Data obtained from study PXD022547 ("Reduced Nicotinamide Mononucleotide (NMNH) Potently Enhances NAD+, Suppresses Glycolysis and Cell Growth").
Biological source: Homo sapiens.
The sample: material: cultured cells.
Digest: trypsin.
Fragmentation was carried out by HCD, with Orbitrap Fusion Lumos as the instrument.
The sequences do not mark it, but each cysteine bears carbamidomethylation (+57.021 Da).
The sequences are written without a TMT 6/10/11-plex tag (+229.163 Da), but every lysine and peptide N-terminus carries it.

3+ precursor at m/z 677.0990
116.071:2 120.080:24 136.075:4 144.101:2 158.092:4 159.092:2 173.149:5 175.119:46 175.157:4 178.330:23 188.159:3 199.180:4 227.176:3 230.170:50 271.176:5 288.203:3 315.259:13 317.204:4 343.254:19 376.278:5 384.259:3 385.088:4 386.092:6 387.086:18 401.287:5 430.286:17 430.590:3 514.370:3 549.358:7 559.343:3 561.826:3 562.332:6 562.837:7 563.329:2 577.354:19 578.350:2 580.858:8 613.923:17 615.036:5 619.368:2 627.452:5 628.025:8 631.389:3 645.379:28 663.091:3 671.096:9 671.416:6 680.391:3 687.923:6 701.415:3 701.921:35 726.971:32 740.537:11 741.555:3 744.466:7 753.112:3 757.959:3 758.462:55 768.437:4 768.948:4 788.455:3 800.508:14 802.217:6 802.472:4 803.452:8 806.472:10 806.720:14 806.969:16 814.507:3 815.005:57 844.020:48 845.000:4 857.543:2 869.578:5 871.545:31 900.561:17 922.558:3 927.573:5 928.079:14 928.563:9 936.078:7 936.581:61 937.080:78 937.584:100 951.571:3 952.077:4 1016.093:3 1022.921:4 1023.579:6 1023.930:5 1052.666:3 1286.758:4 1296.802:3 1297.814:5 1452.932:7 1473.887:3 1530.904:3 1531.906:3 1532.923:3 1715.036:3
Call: ISFPEKELLLLIR
Conf.: 0.99
Lower-ranked matches: n/a
Calculated monoisotopic mass: 2028.2753 Da | Precursor error: -0.1 ppm | Matched intensity: 51% | Backbone bonds with an ion: 11 of 12 | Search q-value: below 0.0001 | Protein match: DDB1- and CUL4-associated factor 1 (DCAF1, Q9Y4B6) | Position in protein: 843-855 | Taxon: Homo sapiens | Precursor neutral mass: 2028.275 Da | Stretches of unproven order: P4-E5
Annotation: 120.080: immonium F | 158.092: y1-NH3 | 175.119: y1 | 199.180: internal LL-CO | 227.176: internal LL | 230.170: cleaved tag | 271.176: y2-NH3 | 288.203: y2 | 315.259: a1 | 343.254: b1 | 384.259: y3-NH3 | 401.287: y3 | 430.286: b2 | 514.370: y4 | 549.358: a3 | 559.343: b3-H2O | 577.354: b3 | 580.858: b6 2+ | 613.923: y8 2+ | 627.452: y5 | 645.379: b7 2+ | 671.096: precursor-H2O 3+ | 701.921: b8 2+ | 726.971: y10 2+ | 740.537: y6 | 758.462: b9 2+ | 800.508: y11 2+ | 803.452: b5 | 815.005: b10 2+ | 844.020: y12 2+ | 869.578: y7 | 871.545: b11 2+ | 1452.932: y10